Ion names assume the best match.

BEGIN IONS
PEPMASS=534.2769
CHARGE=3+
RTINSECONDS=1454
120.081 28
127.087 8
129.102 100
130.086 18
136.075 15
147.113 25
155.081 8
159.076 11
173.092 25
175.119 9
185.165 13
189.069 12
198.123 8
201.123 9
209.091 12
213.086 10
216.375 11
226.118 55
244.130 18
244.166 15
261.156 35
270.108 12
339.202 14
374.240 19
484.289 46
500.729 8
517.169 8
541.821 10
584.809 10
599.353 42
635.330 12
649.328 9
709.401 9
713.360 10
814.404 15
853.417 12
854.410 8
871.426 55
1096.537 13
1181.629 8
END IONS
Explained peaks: 147.113 -> y1 +K, 261.156 -> y2 +N, 374.240 -> y3 +L, 599.353 -> y5 +PQ, 541.821 -> y9++, 189.069 -> b2 +MG, 129.102 -> y1-H2O, 130.086 -> y1-NH3, 244.130 -> y2-NH3, 484.289 -> y4-H2O, 339.202 -> PQL internal
Call: MGTNDVRLDPQLNK 0.90
Chemical formula: C66H113N21O23S
Monoisotopic mass: 1599.8039 Da
Mass error: +3.1 ppm
Backbone bonds with an ion: 6 of 13
Observed mass: 1599.809 Da
Peptide ends: one end was not made by the enzyme
Residues whose order the peaks leave open: M1-G2, T3-D5, V6-D9, P10-Q11

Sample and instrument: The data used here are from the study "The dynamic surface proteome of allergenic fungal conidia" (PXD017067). The sample: organism: Alternaria alternata; material: resting conidia. The protein sample was treated with trypsin for digestion. Spectra were acquired on Q Exactive.